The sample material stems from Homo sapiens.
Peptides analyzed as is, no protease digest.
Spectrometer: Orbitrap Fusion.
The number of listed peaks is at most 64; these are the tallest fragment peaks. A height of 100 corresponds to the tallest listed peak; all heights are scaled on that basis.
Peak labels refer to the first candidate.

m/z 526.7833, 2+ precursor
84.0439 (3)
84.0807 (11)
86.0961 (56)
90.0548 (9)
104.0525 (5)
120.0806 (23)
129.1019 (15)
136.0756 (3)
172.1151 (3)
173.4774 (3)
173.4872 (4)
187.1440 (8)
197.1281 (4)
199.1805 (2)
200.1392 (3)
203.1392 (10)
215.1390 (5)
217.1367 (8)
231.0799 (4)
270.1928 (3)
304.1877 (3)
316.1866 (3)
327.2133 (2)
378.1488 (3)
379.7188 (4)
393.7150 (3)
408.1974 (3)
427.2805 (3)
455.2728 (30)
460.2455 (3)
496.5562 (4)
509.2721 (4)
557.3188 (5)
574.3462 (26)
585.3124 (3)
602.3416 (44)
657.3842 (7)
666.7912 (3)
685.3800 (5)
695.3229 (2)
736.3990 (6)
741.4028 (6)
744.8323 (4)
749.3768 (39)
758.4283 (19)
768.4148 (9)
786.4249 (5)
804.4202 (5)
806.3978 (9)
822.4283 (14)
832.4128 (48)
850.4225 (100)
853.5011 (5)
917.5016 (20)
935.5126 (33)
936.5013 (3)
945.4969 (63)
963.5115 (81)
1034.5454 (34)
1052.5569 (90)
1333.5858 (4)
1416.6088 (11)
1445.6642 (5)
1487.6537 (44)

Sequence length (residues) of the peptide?
Residues: 9.

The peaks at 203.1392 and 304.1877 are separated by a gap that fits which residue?
A residue mass of 101.0477, that of threonine (T), matches the observed gap of 101.0485.

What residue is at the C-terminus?
Alanine (A).

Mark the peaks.
84.0439: immonium Q-NH3
86.0961: immonium L/I
90.0548: y1
104.0525: immonium M
120.0806: immonium F
187.1440: TL-CO internal
197.1281: TL-H2O internal
203.1392: y2
215.1390: TL internal
270.1928: b2
304.1877: y3
327.2133: b3
427.2805: a4
455.2728: b4
574.3462: a5
585.3124: b5-NH3
602.3416: b5
685.3800: b6-CH4SO
749.3768: b6
786.4249: b7-CH4SO
822.4283: a7
832.4128: b7-H2O
850.4225: b7
935.5126: a8
945.4969: b8-H2O
963.5115: b8
1052.5569: precursor

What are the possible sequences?
RLGQFM[Oxidation]TLA
Probability: 0.99
Runners-up: nothing close

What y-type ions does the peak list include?
y1, y2 and y3.

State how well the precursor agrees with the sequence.
Calculation gives m/z 526.7815, hence an error of +3.4 ppm.